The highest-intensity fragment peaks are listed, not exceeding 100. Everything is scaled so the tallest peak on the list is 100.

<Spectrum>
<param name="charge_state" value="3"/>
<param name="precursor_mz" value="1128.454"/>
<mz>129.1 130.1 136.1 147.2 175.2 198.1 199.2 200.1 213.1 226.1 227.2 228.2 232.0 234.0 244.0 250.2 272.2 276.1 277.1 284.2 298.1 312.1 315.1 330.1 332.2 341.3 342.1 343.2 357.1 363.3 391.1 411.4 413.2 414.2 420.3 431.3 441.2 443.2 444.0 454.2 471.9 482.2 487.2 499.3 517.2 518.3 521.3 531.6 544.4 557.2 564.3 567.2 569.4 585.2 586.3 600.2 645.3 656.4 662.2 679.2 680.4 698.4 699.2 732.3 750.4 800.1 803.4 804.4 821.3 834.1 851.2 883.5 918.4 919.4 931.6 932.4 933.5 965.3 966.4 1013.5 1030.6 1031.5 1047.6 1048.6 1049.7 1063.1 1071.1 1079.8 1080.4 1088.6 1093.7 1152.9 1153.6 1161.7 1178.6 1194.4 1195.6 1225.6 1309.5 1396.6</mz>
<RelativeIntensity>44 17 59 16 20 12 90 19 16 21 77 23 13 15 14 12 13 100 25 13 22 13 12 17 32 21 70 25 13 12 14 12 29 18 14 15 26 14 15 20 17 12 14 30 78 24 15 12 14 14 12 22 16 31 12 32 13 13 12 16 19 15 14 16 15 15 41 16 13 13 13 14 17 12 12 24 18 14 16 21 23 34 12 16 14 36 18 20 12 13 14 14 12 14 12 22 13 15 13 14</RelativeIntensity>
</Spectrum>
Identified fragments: 175.2 (y1 +R), 276.1 (y2 +T), 391.1 (y3 +D), 227.2 (b2 +LL), 298.1 (b3 +A), 1161.7 (b10), 517.2 (y5-H3PO4), 645.3 (y6-H3PO4), 732.3 (y7-H3PO4), 803.4 (y8-H3PO4), 918.4 (y9-H3PO4), 1194.4 (y11-H3PO4), 1309.5 (y12-H3PO4), 1396.6 (y13-H3PO4), 1071.1 (b19-H3PO4^2+), 199.2 (a2), 1063.1 (y18^2+ or y19-H3PO4^2+), 518.3 (y5-H3PO4 iso1), 804.4 (y8-H3PO4 iso1), 919.4 (y9-H3PO4 iso1)
Candidates:
1. LLAPEDVKQS[Phospho]PDEFCHSDFEDASQGS[Phospho]DTR (prob. 50%)
2. LLAPEDVKQSPDEFCHS[Phospho]DFEDASQGS[Phospho]DTR (prob. 40%)
Too few site-determining ions to place the modification firmly.
From protein: BTB/POZ domain-containing protein KCTD16 (Kctd16, Q5DTY9)
Residues: 121-149

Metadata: The sample originates from Mus musculus. Instrument used: Orbitrap Fusion Lumos. Fragment masses are of low resolution, good to about 0.5 m/z.